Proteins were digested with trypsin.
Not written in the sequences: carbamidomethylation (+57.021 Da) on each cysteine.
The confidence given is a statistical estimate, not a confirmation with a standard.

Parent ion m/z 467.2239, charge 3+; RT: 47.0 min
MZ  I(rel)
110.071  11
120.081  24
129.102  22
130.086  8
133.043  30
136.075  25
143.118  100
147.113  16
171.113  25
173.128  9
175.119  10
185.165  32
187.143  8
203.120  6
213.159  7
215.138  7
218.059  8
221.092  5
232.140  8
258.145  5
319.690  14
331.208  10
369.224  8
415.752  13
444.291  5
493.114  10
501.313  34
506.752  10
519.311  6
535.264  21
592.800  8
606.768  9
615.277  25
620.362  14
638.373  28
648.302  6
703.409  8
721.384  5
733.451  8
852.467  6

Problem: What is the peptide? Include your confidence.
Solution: GICGCDVHGIVGR
Chance of being right: 99%

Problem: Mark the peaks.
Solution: 110.071 [immonium H]; 133.043 [immonium C(cam)]; 143.118 [a2]; 171.113 [b2]; 175.119 [y1]; 185.165 [internal IV-CO]; 213.159 [internal IV]; 218.059 [internal CG]; 232.140 [y2]; 319.690 [y6++]; 331.208 [y3]; 369.224 [y7++]; 444.291 [y4]; 493.114 [internal CGCD]; 501.313 [y5]; 506.752 [y9++]; 535.264 [y10++]; 606.768 [y11-NH3++]; 615.277 [y11++]; 638.373 [y6]; 852.467 [y8]

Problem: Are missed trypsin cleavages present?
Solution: No missed sites.

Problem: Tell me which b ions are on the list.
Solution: b2.

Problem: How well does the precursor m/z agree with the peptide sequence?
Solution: The m/z should be 467.2238 in theory, so the error is +0.2 ppm.